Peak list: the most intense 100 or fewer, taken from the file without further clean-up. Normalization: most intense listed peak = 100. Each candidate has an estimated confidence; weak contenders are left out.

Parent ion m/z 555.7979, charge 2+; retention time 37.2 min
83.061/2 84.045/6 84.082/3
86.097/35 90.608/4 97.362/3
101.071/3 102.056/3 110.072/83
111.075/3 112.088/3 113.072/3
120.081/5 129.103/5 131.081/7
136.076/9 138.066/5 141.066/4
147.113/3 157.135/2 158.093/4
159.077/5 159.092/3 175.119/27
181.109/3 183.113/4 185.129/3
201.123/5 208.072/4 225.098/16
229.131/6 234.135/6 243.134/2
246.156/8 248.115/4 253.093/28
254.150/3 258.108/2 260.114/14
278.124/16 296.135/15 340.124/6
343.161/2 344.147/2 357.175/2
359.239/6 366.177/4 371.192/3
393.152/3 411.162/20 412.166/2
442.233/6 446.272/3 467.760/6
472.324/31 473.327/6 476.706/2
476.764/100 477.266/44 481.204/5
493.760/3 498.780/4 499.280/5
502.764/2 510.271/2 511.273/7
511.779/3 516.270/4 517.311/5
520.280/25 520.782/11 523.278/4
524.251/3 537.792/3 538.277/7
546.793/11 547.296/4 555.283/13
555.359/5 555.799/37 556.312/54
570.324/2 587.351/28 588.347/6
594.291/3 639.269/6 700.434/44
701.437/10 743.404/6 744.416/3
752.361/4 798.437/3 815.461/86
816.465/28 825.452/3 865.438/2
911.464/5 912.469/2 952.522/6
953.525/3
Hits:
1) ASHDIDLLAR [near certain]
Molecular formula: C47H79N15O16 | Calculated mass: 1109.5829 Da | Matched intensity: 76% | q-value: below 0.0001
Annotated peaks: 86.097 (immonium L/I), 110.072 (immonium H), 111.075 (immonium H M+1), 112.088 (immonium R-NH3), 131.081 (a2), 141.066 (b2-H2O), 157.135 (int LA-CO), 158.093 (y1-NH3), 159.077 (b2), 175.119 (y1), 185.129 (int LA), 225.098 (int SH), 229.131 (y2-NH3), 246.156 (y2), 253.093 (int HD), 278.124 (b3-H2O), 296.135 (b3), 340.124 (int SHD), 344.147 (int DID), 359.239 (y3), 366.177 (int HDI), 393.152 (b4-H2O), 411.162 (b4), 412.166 (b4 M+1), 467.760 (y8-H2O++), 472.324 (y4), 473.327 (y4 M+1), 476.764 (y8++), 477.266 (y8++ M+1), 481.204 (int HDID), 511.273 (y9-H2O++), 520.280 (y9++), 520.782 (y9++ M+1), 524.251 (b5), 546.793 (prec-H2O++), 547.296 (prec-H2O++ M+1), 555.799 (prec++), 570.324 (y5-NH3), 587.351 (y5), 639.269 (b6), 700.434 (y6), 701.437 (y6 M+1), 752.361 (b7), 798.437 (y7-NH3), 815.461 (y7), 816.465 (y7 M+1), 865.438 (b8), 952.522 (y8), 953.525 (y8 M+1)

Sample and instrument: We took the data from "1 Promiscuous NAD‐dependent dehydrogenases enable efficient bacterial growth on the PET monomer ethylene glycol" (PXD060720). Taxon: Paracoccus denitrificans SD1. Conditions of this sample: material: cells. Proteins were subjected to digestion with trypsin. Precursors were fragmented using HCD; instrument: Orbitrap Exploris 480.